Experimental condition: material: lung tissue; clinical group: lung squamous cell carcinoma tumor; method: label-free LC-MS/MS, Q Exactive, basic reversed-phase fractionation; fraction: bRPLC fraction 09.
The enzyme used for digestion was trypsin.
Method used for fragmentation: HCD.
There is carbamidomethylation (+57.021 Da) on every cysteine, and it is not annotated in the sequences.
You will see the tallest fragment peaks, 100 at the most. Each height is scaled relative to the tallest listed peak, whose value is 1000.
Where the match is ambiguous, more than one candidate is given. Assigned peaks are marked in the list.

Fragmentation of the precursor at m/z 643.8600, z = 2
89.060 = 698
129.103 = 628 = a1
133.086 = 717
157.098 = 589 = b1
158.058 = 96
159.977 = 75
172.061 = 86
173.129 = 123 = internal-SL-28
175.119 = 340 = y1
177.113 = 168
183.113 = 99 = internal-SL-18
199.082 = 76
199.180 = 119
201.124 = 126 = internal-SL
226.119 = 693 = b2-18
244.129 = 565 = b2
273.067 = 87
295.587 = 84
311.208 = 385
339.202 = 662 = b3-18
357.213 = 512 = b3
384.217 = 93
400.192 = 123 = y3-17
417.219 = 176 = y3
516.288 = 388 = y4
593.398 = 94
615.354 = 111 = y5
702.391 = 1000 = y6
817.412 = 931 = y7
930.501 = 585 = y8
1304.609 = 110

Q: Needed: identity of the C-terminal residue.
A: It is arginine (R).

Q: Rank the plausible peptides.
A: (carb)-LSLLDSVVNQR
How sure: 99%

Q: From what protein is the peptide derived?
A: Nesprin-1 (SYNE1, Q8NF91), residues 6465 to 6475.

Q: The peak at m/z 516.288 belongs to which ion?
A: For m/z 516.288, the assignment is y4: the last 4 residues (VNQR), charge 1+.